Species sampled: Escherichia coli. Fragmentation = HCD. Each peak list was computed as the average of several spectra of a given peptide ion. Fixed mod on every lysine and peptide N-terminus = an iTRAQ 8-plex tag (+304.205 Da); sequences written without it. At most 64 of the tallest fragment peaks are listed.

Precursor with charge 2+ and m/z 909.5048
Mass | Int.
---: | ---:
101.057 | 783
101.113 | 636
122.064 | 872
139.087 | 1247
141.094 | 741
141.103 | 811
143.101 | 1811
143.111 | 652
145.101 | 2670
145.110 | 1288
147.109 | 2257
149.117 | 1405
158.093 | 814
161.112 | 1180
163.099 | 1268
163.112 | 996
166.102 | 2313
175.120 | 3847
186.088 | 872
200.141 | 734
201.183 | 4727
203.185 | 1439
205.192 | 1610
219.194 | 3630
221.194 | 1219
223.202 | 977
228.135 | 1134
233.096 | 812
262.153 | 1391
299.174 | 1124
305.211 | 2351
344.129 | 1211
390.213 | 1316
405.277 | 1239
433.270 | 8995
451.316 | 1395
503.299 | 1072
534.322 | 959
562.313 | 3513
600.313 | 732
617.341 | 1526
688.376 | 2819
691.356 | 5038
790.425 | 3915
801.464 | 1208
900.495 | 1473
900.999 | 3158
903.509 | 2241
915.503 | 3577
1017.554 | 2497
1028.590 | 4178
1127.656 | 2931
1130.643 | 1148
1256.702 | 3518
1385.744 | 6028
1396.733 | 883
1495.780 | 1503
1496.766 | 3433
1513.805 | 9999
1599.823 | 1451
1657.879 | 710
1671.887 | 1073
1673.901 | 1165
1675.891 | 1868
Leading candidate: QEEVINIANIQSR (secure, 99%)
PTMs: only the fixed ones | Molecular formula: C70[13C]7H132N23[15N]O26 | Monoisotopic mass: 1816.9950 Da | Bond coverage: 12 of 12 | Protein: Protein translocase subunit SecD (secD, P0AG90) | Residues: 389-401 | Organism: Escherichia coli | Residues whose order the peaks leave open: none
What each peak is: 158.093 (y_1-NH3), 175.120 (y_1), 186.088 (int(AN)), 200.141 (int(IN-CO)), 228.135 (int(IN)), 262.153 (y_2), 299.174 (int(NIA)), 305.211 (cleaved tag), 390.213 (y_3), 405.277 (a_1), 433.270 (b_1), 503.299 (y_4), 534.322 (a_2), 562.313 (b_2), 600.313 (y_5-NH3), 617.341 (y_5), 688.376 (y_6), 691.356 (b_3), 790.425 (b_4), 801.464 (y_7), 900.495 (precursor-H2O²⁺), 900.999 (precursor-NH3²⁺), 903.509 (b_5), 915.503 (y_8), 1017.554 (b_6), 1028.590 (y_9), 1127.656 (y_10), 1130.643 (b_7), 1256.702 (y_11), 1385.744 (y_12)